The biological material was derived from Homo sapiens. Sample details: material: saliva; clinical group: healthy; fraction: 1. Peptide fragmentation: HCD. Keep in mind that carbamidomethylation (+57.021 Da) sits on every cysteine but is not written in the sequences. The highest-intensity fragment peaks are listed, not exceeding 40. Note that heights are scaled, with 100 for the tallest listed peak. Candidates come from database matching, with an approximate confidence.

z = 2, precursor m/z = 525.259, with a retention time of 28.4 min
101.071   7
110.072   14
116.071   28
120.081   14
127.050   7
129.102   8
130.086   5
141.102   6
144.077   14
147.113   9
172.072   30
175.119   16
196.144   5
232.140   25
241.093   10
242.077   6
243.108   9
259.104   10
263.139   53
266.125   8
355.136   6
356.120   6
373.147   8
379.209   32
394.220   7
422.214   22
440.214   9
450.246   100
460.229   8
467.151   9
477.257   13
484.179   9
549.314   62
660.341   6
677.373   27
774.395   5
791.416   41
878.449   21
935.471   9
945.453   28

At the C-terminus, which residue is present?
R, that is, arginine.

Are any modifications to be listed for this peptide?
Negative.

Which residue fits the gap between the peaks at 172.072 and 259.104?
Observed difference: 87.032. Matching residue: serine (S). Residue mass: 87.032.

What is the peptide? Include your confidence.
NGSNQVAFGR (99%)

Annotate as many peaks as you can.
y1 at 175.119; y2 at 232.140; y3 at 379.209; y4 at 450.246; y5 at 549.314; y6 at 677.373; y7 at 791.416; y8 at 878.449; y9 at 935.471; b2 at 172.072; b3 at 259.104; b4 at 373.147; y6-NH3 at 660.341; y7-NH3 at 774.395; b3-H2O at 241.093; b3-NH3 at 242.077; b4-H2O at 355.136; b4-NH3 at 356.120; b5-NH3 at 484.179; a2 at 144.077; internal NQ at 243.108; Q immonium at 101.071; F immonium at 120.081

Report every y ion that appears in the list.
y1, y2, y3, y4, y5, y6, y7, y8 and y9.

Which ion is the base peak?
The annotation at m/z 450.246 is y4, which stands for the last 4 residues (AFGR), charge 1+.

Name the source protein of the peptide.
Pancreatic alpha-amylase (AMY2A, P04746), residues 427 to 436 (shared; other genes: 4).

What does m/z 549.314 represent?
It is y5 at m/z 549.314: the last 5 residues (VAFGR), charge 1+.